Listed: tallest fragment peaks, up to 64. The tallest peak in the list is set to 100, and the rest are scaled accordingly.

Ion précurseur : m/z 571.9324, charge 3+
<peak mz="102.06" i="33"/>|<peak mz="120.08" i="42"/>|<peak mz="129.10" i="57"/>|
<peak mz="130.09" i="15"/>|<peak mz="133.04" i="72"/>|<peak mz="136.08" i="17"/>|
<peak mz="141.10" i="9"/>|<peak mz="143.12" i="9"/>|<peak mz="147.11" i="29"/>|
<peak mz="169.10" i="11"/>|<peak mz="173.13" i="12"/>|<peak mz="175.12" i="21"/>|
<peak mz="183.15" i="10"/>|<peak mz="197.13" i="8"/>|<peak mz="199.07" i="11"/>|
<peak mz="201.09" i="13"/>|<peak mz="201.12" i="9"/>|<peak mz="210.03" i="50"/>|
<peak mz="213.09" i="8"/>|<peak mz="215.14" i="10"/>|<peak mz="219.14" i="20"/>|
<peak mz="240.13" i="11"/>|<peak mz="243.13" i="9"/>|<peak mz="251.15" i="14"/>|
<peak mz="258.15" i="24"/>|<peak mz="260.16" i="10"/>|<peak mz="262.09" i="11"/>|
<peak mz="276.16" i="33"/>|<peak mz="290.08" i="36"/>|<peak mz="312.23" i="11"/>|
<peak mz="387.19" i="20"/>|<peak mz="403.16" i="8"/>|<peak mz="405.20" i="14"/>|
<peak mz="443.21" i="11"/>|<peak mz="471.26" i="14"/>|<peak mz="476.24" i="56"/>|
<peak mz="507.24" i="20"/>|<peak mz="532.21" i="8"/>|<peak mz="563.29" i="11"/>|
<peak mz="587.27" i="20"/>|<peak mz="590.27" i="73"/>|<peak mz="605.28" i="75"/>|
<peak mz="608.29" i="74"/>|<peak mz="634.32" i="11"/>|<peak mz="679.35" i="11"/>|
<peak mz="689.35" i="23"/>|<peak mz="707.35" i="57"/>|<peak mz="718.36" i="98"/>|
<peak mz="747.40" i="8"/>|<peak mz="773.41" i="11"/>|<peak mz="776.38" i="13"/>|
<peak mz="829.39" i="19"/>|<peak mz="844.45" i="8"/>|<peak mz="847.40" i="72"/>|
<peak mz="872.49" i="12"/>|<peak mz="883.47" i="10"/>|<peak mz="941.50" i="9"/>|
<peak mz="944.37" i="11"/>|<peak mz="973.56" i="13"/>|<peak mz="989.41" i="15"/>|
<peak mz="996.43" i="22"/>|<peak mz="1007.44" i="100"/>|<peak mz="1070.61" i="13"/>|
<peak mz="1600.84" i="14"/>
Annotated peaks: 147.11 is y1 +K | 276.16 is y2 +E | 405.20 is y3 +E | 476.24 is y4 +A | 605.28 is y5 +E | 718.36 is y6 +L | 847.40 is y7 +E | 1007.44 is y8 +C(cam) | 507.24 is b4 | 608.29 is b5 +T | 707.35 is b6 +V | 996.43 is b8 +C(cam)E | 129.10 is y1-H2O | 130.09 is y1-NH3 | 258.15 is y2-H2O | 387.19 is y3-H2O | 587.27 is y5-H2O | 829.39 is y7-H2O | 590.27 is b5-H2O | 689.35 is b6-H2O | 679.35 is a6 | 173.13 is internal-TV-CO | 201.09 is internal-EA | 201.12 is internal-TV | 215.14 is internal-EL-CO | 243.13 is internal-EL | 262.09 is internal-C(cam)E-CO | 290.08 is internal-C(cam)E | 403.16 is internal-C(cam)EL | 532.21 is internal-C(cam)ELE | 102.06 is immonium E | 120.08 is immonium F | 133.04 is immonium C(cam)
What it could be:
1) KC(cam)AFTVC(cam)ELEAEEK 99%
PTMs: carbamidomethylation on C2 and carbamidomethylation on C7; Molecular formula: C72H116N18O26S2; Monoisotopic mass: 1712.7750 Da; Mass error: +0.2 ppm; Share of listed intensity explained: 74%; Bonds covered: 10 of 13; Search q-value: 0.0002; From protein: Choice-of-anchor A domain-containing protein (ACA1_164810, L8GRM4); Species: Acanthamoeba castellanii; Observed mass: 1712.775 Da

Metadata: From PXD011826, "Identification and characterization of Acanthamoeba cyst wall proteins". The sample material stems from Acanthamoeba castellanii str. Neff. Experimental condition: strain: Neff; material: purified mature cyst walls. Digestion was done with trypsin.